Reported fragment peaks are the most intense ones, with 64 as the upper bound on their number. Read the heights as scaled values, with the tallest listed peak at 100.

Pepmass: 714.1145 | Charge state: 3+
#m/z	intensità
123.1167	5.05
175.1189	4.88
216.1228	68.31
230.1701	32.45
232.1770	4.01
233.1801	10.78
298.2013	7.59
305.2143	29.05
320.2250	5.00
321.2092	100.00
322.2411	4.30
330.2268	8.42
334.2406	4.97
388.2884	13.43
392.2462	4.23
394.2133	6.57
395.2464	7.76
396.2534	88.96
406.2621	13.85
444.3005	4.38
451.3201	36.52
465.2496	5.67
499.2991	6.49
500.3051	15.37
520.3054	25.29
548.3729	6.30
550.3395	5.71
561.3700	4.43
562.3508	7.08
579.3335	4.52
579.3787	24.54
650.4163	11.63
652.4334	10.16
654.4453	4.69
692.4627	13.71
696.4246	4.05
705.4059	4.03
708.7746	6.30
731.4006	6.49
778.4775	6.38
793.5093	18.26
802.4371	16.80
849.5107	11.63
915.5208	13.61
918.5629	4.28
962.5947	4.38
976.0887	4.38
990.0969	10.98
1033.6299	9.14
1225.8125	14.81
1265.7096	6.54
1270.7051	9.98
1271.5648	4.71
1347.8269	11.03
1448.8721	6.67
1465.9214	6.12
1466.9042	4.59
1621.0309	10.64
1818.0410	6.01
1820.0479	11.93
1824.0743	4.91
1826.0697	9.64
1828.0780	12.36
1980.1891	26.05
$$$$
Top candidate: [TMTpro]-TNPNAIK[TMTpro]TIQK[TMTpro]
P(correct): 99%
Error: +0.9 ppm; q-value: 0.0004; Protein's organism: Mus musculus; Order taken from the database: P3-N4
Marked peaks: 451.3201: y1+, 579.3787: y2+, 692.4627: y3+, 793.5093: y4+, 1225.8125: y5+, 1621.0309: y9+, 406.2621: b1+, 520.3054: b2+, 731.4006: b4+, 802.4371: b5+, 915.5208: b6+, 1347.8269: b7+, 1448.8721: b8+, 561.3700: y2-H2O+, 562.3508: y2-NH3+, 305.2143: tag ion

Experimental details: The biological source of the sample is Mus musculus. Sample conditions: strain: C57BL/6J; genotype: wild type; mixed in run: ages 6, 15, 24 and 30 months. Digestion enzyme: trypsin. For these measurements the instrument was Orbitrap Fusion Lumos.